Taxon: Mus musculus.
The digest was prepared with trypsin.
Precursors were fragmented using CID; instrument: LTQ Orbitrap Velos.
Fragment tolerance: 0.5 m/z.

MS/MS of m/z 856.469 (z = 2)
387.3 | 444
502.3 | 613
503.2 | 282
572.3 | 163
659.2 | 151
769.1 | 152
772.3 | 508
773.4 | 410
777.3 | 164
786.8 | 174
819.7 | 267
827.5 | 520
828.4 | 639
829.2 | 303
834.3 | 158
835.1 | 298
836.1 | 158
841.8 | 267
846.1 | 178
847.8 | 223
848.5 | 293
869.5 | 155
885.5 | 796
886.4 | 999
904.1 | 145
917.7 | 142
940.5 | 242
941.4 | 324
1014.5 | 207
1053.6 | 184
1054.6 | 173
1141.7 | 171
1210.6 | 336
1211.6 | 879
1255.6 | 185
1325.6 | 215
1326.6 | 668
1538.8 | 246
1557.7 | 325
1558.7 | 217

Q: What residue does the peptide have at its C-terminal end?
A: R (arginine).

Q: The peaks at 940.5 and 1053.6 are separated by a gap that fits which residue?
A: The interval measures 113.1 and matches leucine or isoleucine (L/I), residue mass 113.1.

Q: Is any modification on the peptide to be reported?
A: Yep: a TMT 6/10/11-plex tag on the N-terminus and N-ethylmaleimide on C1.

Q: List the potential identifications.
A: [TMT6plex]-C[Nethylmaleimide]NSLLPLDDIVR
Confidence: very high

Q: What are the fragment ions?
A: 387.3: y3, 502.3: y4, 572.3: b2, 659.2: b3, 772.3: b4, 827.5: y7, 885.5: b5, 940.5: y8, 1053.6: y9, 1210.6: b8, 1325.6: b9

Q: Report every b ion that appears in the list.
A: b2, b3, b4, b5, b8 and b9.

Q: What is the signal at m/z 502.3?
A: The peak at m/z 502.3 is assigned to y4, which represents the last 4 residues (DIVR), charge 1+.